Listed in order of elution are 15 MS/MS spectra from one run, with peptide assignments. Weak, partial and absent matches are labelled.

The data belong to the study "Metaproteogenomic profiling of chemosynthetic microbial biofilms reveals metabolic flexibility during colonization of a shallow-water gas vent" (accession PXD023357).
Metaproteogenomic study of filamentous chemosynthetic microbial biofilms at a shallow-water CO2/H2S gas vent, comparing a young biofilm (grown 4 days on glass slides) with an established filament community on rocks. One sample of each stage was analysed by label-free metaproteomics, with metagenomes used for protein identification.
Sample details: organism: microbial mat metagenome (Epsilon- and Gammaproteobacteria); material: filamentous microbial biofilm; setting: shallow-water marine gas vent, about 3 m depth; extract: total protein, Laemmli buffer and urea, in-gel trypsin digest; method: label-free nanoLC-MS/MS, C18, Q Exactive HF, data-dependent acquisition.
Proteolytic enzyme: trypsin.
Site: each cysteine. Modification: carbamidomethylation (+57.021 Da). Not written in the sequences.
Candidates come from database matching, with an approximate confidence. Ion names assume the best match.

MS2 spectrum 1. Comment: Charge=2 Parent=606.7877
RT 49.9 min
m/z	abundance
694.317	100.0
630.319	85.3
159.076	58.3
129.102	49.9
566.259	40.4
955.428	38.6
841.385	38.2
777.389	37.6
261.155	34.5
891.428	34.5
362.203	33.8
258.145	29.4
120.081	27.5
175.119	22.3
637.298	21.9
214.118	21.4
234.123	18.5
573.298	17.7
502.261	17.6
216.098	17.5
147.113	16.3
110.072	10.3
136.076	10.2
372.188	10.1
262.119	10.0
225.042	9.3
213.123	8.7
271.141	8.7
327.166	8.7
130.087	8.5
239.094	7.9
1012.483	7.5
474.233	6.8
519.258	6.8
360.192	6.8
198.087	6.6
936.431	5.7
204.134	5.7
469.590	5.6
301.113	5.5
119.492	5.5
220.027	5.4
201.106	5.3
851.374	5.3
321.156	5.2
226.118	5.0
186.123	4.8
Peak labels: 147.113 y1, 204.134 y2, 261.155 y3, 362.203 y4, 566.259 y6, 637.298 y7, 694.317 y8, 841.385 y9, 955.428 y10, 159.076 b2, 258.145 b3, 372.188 b4, 519.258 b5, 851.374 b9, 129.102 y1-H2O, 130.087 y1-NH3, 186.123 y2-H2O, 502.261 y6-CH4SO, 573.298 y7-CH4SO, 630.319 y8-CH4SO, 777.389 y9-CH4SO, 891.428 y10-CH4SO, 198.087 int TGG-H2O, 214.118 int VN, 216.098 int TGG, 234.123 int NF-CO, 262.119 int NF, 271.141 int GVN, 120.081 imm F
Suggested sequence: TGVNFGAGM(+15.99)TGGK - confident, 99%
Chemical formula: C50H81N15O18S; Mass error: +0.3 ppm; Matched intensity: 85%

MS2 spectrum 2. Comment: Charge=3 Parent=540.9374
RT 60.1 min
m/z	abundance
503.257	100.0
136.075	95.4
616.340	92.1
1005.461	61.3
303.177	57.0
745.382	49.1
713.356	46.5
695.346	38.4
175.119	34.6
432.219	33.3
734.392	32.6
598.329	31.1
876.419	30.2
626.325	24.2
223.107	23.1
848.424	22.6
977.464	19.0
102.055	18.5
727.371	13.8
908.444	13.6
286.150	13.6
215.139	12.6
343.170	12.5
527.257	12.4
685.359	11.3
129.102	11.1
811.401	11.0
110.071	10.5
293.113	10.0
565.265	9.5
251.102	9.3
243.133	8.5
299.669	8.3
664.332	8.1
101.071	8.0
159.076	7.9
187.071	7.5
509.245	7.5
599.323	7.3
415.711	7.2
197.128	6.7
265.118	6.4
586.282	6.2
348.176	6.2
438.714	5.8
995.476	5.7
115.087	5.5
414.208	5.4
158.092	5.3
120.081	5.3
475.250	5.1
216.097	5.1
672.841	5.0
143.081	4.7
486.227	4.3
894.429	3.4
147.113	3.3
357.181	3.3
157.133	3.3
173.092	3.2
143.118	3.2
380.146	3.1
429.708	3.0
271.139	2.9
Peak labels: 175.119 y1, 303.177 y2, 432.219 y3, 503.257 y4, 616.340 y5, 745.382 y6, 908.444 y7, 995.476 y8, 187.071 b2, 343.170 b3, 527.257 b5, 626.325 b6, 713.356 b7, 357.181 b7(2+), 876.419 b8, 438.714 b8(2+), 1005.461 b9, 158.092 y1-NH3, 286.150 y2-NH3, 414.208 y3-H2O, 486.227 y4-NH3, 598.329 y5-H2O, 299.669 y5-H2O(2+), 727.371 y6-H2O, 977.464 y8-H2O, 509.245 b5-H2O, 695.346 b7-H2O, 348.176 b7-H2O(2+), 429.708 b8-H2O(2+), 159.076 a2, 685.359 a7, 848.424 a8, 215.139 int EL-CO, 223.107 int SY-CO, 243.133 int EL, 251.102 int SY, 265.118 int YE-CO, 293.113 int YE, 380.146 int SYE, 101.071 imm Q, 102.055 imm E, 136.075 imm Y
Suggested sequence: GERPSVSYELAEQR - confident, 99%
Chemical formula: C68H109N21O25; Mass error: +0.0 ppm; Matched intensity: 86%

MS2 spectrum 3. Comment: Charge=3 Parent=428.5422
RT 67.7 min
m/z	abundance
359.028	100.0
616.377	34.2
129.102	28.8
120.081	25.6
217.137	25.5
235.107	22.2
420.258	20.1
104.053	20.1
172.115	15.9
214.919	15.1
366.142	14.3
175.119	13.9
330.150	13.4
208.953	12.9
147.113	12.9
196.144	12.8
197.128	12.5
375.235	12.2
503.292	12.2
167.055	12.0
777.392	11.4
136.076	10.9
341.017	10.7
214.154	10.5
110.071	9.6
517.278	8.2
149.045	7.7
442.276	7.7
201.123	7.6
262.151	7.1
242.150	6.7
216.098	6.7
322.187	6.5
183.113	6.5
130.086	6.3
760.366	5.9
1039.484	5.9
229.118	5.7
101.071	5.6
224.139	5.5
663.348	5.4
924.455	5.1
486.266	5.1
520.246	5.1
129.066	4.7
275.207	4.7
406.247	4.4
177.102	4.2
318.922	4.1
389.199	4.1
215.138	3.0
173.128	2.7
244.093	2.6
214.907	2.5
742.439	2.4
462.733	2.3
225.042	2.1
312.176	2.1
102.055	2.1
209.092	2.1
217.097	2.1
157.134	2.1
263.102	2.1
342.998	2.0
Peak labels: 147.113 y1, 275.207 y2, 406.247 y3, 663.348 y5, 777.392 y6, 389.199 y6(2+), 924.455 y7, 462.733 y7(2+), 1039.484 y8, 520.246 y8(2+), 129.102 y1-H2O, 130.086 y1-NH3, 517.278 y4-NH3, 760.366 y6-NH3, 217.137 a2, 101.071 imm Q, 102.055 imm E, 104.053 imm M, 120.081 imm F
Suggested sequence: MLDFNEQMKK - confident, 99%
Chemical formula: C55H90N14O17S2; Mass error: -0.2 ppm; Matched intensity: 28%

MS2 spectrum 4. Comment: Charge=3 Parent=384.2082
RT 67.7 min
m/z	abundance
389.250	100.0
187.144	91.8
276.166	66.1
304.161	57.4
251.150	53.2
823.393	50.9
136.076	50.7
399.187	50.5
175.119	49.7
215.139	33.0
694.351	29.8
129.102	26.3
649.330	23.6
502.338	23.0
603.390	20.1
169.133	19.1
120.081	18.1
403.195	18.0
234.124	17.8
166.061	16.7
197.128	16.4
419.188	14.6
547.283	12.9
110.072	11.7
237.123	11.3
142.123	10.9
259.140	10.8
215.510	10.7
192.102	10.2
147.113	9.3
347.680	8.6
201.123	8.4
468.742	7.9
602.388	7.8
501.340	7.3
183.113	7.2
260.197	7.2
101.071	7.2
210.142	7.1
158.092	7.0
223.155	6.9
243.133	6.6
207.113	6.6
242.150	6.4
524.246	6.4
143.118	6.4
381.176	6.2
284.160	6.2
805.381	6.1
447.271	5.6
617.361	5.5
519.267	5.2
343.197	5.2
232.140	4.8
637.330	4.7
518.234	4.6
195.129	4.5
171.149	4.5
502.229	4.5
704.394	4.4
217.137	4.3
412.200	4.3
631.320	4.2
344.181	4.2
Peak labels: 175.119 y1, 304.161 y2, 419.188 y3, 547.283 y4, 694.351 y5, 347.680 y5(2+), 823.393 y6, 412.200 y6(2+), 468.742 y7(2+), 519.267 y8(2+), 215.139 b2, 158.092 y1-NH3, 805.381 y6-H2O, 403.195 y6-H2O(2+), 197.128 b2-H2O, 187.144 a2, 344.181 int TIE, 120.081 imm F
Suggested sequence: ITIEFKDER - confident, 99%
Chemical formula: C51H83N13O17; Mass error: -0.2 ppm; Matched intensity: 38%

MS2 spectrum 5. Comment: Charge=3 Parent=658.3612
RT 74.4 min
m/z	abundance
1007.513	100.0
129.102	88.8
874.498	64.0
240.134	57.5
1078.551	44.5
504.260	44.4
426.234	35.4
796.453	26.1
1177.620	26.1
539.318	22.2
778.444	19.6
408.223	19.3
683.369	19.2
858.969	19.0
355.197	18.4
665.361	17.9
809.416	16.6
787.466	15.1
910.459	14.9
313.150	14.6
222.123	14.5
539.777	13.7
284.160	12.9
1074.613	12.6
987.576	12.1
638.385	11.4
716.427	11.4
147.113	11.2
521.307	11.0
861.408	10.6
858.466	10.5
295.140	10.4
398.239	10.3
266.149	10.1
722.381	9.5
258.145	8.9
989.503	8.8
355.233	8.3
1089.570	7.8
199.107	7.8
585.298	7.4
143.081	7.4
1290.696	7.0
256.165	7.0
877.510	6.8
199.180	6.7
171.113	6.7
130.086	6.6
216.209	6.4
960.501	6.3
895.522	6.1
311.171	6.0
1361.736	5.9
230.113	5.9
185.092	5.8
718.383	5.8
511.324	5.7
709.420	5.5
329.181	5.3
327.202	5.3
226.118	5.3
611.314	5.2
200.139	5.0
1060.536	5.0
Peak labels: 147.113 y1, 665.361 y5, 722.381 y6, 809.416 y7, 910.459 y8, 1007.513 y9, 504.260 y9(2+), 1078.551 y10, 539.777 y10(2+), 1177.620 y11, 1290.696 y12, 1361.736 y13, 858.466 y17(2+), 258.145 b2, 355.197 b3, 683.369 b7, 796.453 b8, 895.522 b9, 129.102 y1-H2O, 130.086 y1-NH3, 989.503 y9-H2O, 1060.536 y10-H2O, 240.134 b2-H2O, 778.444 b8-H2O, 877.510 b9-H2O, 327.202 a3, 143.081 int AA, 171.113 int VA, 185.092 int PS, 199.107 int PT, 256.165 int AAI, 266.149 int PSV-H2O, 284.160 int PSV, 329.181 int SVAA, 355.233 int VAAI, 426.234 int PSVAA, 539.318 int PSVAAI, 585.298 int PTSGNK, 858.969 y17(2+) M+1
Suggested sequence: EKPSVAAIVAPTSGNKFEK - confident, 99%
Chemical formula: C88H145N23O28; Mass error: -0.6 ppm; Matched intensity: 72%

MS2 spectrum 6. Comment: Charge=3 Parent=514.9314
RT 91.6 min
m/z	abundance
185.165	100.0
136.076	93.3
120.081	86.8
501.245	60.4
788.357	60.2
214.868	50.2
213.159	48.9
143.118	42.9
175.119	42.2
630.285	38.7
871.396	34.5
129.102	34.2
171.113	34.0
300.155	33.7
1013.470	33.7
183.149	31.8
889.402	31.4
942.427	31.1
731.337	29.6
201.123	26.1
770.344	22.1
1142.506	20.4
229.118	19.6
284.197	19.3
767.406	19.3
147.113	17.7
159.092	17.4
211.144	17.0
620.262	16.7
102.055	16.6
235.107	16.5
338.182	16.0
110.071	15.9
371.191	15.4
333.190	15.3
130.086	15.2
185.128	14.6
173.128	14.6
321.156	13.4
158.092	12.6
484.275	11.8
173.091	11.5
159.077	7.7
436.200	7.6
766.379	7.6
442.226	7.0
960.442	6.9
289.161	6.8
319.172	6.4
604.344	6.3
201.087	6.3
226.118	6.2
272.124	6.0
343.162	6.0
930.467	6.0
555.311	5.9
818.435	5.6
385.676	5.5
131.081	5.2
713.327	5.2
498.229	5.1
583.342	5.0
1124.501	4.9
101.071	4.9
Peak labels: 175.119 y1, 338.182 y2, 501.245 y3, 630.285 y4, 731.337 y5, 788.357 y6, 889.402 y7, 960.442 y8, 213.159 b2, 284.197 b3, 583.342 b6, 158.092 y1-NH3, 321.156 y2-NH3, 713.327 y5-H2O, 770.344 y6-H2O, 385.676 y6-H2O(2+), 871.396 y7-H2O, 436.200 y7-H2O(2+), 942.427 y8-H2O, 1013.470 y9-H2O, 1142.506 y10-H2O, 185.165 a2, 131.081 int TG-CO, 143.118 int AV-CO, 159.077 int TG, 171.113 int AV, 173.091 int AT, 185.128 int LA, 201.087 int EA, 201.123 int VE-CO, 229.118 int VE, 272.124 int EAA, 300.155 int AVE, 371.191 int AVEA, 102.055 imm E, 136.076 imm Y
Suggested sequence: VLAVEAATGTEYYR - confident, 99%
Chemical formula: C69H107N17O23; Mass error: -0.1 ppm; Matched intensity: 68%

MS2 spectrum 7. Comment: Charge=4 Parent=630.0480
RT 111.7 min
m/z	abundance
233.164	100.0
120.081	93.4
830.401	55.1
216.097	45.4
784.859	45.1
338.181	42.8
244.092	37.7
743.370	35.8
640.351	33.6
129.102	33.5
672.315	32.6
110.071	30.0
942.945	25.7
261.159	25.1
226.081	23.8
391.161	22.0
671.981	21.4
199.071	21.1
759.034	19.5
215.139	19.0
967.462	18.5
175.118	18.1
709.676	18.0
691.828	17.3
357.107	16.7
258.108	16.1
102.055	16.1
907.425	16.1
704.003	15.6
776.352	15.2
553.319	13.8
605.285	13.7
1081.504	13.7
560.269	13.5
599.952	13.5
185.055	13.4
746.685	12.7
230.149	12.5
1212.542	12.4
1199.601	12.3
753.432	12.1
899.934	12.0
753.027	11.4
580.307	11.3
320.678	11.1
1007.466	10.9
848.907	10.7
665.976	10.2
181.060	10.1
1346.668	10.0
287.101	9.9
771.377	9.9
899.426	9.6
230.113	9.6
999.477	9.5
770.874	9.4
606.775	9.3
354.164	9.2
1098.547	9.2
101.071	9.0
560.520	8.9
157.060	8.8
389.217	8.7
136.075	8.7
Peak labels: 175.118 y1, 338.181 y2, 580.307 y4, 743.370 y5, 830.401 y6, 967.462 y7, 1081.504 y8, 1212.542 y9, 606.775 y9(2+), 691.828 y11(2+), 784.859 y13(2+), 848.907 y14(2+), 899.426 y15(2+), 599.952 y15(3+), 1007.466 y17(2+), 671.981 y17(3+), 709.676 y18(3+), 244.092 b2, 391.161 b3, 605.285 b5, 776.352 y13-NH3(2+), 226.081 b2-H2O, 216.097 a2, 215.139 int LT, 230.149 int TK, 233.164 int FL-CO, 261.159 int FL, 102.055 imm E, 110.071 imm H, 120.081 imm F, 136.075 imm Y, 672.315 y17(3+) M+1, 899.934 y15(2+) M+1
Suggested sequence: NEFLTDTKGEGIMNHSYLEYR - confident, 99%
Chemical formula: C110H165N29O37S; Mass error: -0.5 ppm; Matched intensity: 67%

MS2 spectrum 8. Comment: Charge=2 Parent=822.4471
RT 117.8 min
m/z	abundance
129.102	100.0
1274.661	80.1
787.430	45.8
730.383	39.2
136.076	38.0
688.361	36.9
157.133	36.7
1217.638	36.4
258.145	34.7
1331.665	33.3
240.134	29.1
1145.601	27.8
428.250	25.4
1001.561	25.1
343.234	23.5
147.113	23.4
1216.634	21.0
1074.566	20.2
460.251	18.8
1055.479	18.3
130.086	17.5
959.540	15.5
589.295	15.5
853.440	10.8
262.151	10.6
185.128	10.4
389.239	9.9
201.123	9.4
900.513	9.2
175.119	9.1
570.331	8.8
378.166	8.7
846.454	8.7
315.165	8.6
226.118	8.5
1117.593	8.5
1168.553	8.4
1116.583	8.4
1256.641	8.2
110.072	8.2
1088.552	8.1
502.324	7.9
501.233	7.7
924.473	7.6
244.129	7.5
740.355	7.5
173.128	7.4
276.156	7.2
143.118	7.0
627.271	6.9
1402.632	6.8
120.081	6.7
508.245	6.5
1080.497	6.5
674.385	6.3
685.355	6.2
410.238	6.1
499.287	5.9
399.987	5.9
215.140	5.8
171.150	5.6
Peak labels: 147.113 y1, 276.156 y2, 389.239 y3, 502.324 y4, 846.454 y7, 959.540 y8, 1074.566 y9, 1145.601 y10, 1216.634 y11, 1331.665 y12, 730.383 y13(2+), 185.128 b2, 428.250 b4, 499.287 b5, 570.331 b6, 685.355 b7, 129.102 y1-H2O, 130.086 y1-NH3, 258.145 y2-H2O, 410.238 b4-H2O, 157.133 a2, 315.165 int KDA
Suggested sequence: ALKDAADLTNELLEK - confident, 99%
Chemical formula: C71H122N18O26; Mass error: +1.1 ppm; Matched intensity: 45%

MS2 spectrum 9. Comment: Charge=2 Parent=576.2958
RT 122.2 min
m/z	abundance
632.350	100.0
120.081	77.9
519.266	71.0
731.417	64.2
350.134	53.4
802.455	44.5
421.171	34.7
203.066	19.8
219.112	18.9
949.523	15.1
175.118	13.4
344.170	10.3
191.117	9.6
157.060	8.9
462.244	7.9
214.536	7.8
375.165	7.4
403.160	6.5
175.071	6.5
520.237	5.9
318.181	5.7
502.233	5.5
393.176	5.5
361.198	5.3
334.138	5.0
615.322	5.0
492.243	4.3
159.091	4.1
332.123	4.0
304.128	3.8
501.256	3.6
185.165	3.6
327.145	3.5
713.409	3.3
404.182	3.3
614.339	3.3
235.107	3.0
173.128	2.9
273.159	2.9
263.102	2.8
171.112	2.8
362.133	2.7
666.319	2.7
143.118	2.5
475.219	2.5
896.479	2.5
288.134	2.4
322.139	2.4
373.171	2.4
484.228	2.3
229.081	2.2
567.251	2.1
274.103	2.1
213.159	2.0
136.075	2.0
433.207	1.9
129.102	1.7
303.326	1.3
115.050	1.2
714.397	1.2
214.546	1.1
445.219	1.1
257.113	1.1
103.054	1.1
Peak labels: 175.118 y1, 361.198 y2, 462.244 y3, 519.266 y4, 632.350 y5, 731.417 y6, 802.455 y7, 949.523 y8, 203.066 b2, 350.134 b3, 421.171 b4, 520.237 b5, 344.170 y2-NH3, 445.219 y3-NH3, 501.256 y4-H2O, 614.339 y5-H2O, 713.409 y6-H2O, 714.397 y6-NH3, 332.123 b3-H2O, 403.160 b4-H2O, 502.233 b5-H2O, 175.071 a2, 322.139 a3, 393.176 a4, 492.243 a5, 143.118 int AV-CO, 171.112 int AV, 185.165 int VI-CO, 191.117 int FA-CO, 213.159 int VI, 219.112 int FA, 235.107 int DF-CO, 263.102 int DF, 288.134 int TW, 318.181 int FAV, 334.138 int DFA, 433.207 int DFAV, 120.081 imm F, 159.091 imm W
Suggested sequence: SDFAVIGTWR - possible, 55%; or SDFAVLGTWR - possible, 45%
Mass alone cannot separate the I and L versions.

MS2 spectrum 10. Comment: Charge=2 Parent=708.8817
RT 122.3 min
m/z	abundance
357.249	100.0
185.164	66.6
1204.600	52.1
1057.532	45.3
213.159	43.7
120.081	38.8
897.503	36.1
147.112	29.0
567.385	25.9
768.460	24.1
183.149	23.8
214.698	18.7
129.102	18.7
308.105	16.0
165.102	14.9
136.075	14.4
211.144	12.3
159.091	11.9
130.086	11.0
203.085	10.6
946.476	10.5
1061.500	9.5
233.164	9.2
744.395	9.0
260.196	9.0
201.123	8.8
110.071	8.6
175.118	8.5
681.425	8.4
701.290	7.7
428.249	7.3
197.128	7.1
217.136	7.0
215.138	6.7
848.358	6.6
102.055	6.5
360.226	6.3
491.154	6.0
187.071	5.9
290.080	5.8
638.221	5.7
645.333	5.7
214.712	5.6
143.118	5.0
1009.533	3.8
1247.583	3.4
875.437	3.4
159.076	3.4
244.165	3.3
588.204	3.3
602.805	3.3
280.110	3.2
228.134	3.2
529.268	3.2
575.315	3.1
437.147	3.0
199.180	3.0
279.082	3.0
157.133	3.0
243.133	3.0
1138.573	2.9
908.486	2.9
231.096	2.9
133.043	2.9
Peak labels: 147.112 y1, 260.196 y2, 357.249 y3, 567.385 y5, 681.425 y6, 768.460 y7, 897.503 y8, 1057.532 y9, 529.268 y9(2+), 1204.600 y10, 602.805 y10(2+), 213.159 b2, 360.226 b3, 129.102 y1-H2O, 130.086 y1-NH3, 185.164 a2, 183.149 int PI-CO, 211.144 int PI, 280.110 int FC-CO, 290.080 int CE, 308.105 int FC, 437.147 int FCE, 491.154 int CESN, 102.055 imm E, 120.081 imm F, 133.043 imm C(cam)
Suggested sequence: VLFCESNPIPIK - confident, 99%
Chemical formula: C65H105N15O18S; Mass error: +0.4 ppm; Matched intensity: 70%

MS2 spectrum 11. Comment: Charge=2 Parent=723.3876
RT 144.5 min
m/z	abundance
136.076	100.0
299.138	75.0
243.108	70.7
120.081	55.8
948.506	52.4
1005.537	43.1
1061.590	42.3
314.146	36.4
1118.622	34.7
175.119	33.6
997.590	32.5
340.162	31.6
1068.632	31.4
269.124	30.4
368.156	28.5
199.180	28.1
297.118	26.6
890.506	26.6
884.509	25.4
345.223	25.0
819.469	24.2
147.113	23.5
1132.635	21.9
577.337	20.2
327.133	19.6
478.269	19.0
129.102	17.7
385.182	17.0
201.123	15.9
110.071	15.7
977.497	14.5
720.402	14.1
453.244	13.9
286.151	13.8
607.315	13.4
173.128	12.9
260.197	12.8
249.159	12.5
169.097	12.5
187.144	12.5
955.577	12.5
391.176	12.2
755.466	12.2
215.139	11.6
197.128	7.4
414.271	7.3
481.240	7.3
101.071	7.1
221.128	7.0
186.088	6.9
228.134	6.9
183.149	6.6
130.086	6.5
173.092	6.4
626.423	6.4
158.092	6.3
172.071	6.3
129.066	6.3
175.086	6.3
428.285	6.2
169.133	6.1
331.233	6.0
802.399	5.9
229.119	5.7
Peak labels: 147.113 y1, 260.197 y2, 331.233 y3, 478.269 y4, 577.337 y5, 819.469 y7, 948.506 y8, 1061.590 y9, 1132.635 y10, 129.066 b2, 243.108 b3, 314.146 b4, 385.182 b5, 129.102 y1-H2O, 130.086 y1-NH3, 414.271 y4-CH4SO, 626.423 y6-CH4SO, 755.466 y7-CH4SO, 884.509 y8-CH4SO, 997.590 y9-CH4SO, 1068.632 y10-CH4SO, 297.118 b4-NH3, 368.156 b5-NH3, 481.240 b6-NH3, 101.071 a2, 286.151 a4
Suggested sequence: AGNAALEEIVM(+15.99)ALK - confident, 99%
Chemical formula: C62H108N16O21S; Mass error: +0.7 ppm; Matched intensity: 43%

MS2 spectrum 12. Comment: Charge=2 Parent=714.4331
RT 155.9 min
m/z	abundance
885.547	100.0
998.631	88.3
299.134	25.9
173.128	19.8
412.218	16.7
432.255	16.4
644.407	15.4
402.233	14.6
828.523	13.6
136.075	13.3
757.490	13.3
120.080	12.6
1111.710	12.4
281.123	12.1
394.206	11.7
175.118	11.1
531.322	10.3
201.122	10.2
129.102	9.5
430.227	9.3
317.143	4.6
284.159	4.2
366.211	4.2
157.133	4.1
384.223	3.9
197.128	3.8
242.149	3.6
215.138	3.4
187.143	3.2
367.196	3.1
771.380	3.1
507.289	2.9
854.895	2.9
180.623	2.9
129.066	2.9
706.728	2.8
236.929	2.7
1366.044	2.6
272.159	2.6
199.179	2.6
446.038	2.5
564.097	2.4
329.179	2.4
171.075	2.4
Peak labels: 175.118 y1, 432.255 y4, 531.322 y5, 644.407 y6, 757.490 y7, 828.523 y8, 885.547 y9, 998.631 y10, 1111.710 y11, 129.066 b2, 317.143 b4, 430.227 b5, 299.134 b4-H2O, 412.218 b5-H2O, 402.233 a5, 173.128 int LS-CO, 187.143 int TI-CO, 197.128 int TI-H2O, 201.122 int LS, 215.138 int TI, 242.149 int IGA
Suggested sequence: AGSTIIGALLVGLSR - confident, 99%
Chemical formula: C63H114N18O19; Mass error: +0.6 ppm; Matched intensity: 78%

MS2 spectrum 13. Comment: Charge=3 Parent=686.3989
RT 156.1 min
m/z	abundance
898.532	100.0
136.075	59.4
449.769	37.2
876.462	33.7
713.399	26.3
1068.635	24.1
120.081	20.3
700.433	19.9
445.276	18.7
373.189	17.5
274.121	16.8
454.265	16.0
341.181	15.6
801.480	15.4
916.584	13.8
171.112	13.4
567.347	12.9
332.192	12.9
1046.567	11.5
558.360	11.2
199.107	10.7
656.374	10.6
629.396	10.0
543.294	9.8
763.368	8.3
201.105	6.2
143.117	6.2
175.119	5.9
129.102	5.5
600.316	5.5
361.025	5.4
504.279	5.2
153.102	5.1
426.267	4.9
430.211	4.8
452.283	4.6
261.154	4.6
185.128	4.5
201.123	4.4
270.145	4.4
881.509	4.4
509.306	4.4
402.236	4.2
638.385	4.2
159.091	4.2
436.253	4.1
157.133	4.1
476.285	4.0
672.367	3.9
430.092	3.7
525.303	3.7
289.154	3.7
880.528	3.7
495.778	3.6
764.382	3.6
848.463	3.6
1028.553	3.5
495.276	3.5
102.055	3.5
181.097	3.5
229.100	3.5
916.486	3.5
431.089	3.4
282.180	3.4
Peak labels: 261.154 y2, 332.192 y3, 445.276 y4, 558.360 y5, 629.396 y6, 700.433 y7, 801.480 y8, 898.532 y9, 449.769 y9(2+), 1068.635 y11, 274.121 b2, 373.189 b3, 543.294 b5, 656.374 b6, 713.399 b7, 876.462 b8, 1046.567 b10, 129.102 y1-H2O, 880.528 y9-H2O, 881.509 y9-NH3, 1028.553 b10-H2O, 848.463 a8, 143.117 int IG-CO, 157.133 int AL-CO, 171.112 int IG, 181.097 int PT-H2O, 185.128 int AL, 199.107 int PT, 270.145 int PTA, 341.181 int PTAA, 430.211 int CVIG, 454.265 int PTAAL, 567.347 int PTAALL, 136.075 imm Y
Suggested sequence: ICVIGLGYIGLPTAALLANK - confident, 99%
Chemical formula: C95H161N23O25S; Mass error: -0.3 ppm; Matched intensity: 78%

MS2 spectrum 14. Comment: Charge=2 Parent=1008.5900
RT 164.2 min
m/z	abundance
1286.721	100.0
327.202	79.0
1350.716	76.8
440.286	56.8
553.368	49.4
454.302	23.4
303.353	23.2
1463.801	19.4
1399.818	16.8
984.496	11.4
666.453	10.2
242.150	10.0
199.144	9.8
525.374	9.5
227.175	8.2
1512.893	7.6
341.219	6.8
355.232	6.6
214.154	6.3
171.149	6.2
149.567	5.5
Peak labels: 984.496 y8, 1350.716 y12, 1463.801 y13, 199.144 b2, 327.202 b3, 440.286 b4, 553.368 b5, 666.453 b6, 1286.721 y12-CH4SO, 1512.893 y14-CH4SO, 171.149 a2, 525.374 a5, 214.154 int QI-CO, 227.175 int II, 242.150 int QI, 341.219 int VQI, 355.232 int QII, 454.302 int VQII
Suggested sequence: VVQIILPVAVPFIFTGM(+15.99)R - probable, 90%
Chemical formula: C97H158N22O22S; Mass error: +0.6 ppm; Matched intensity: 92%

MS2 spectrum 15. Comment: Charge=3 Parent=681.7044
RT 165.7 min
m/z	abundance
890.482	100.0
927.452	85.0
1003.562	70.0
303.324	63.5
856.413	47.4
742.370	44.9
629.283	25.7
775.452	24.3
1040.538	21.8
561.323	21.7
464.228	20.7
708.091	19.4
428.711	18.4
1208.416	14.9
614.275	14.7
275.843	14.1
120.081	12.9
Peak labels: 561.323 y5, 775.452 y7, 890.482 y8, 1003.562 y9, 629.283 b6, 742.370 b7, 856.413 b8, 428.711 b8(2+), 927.452 b9, 464.228 b9(2+), 1040.538 b10
Suggested sequence: KDANEALNAILDTITEALK - probable, 90%
Chemical formula: C88H151N23O32; Mass error: +0.9 ppm; Matched intensity: 77%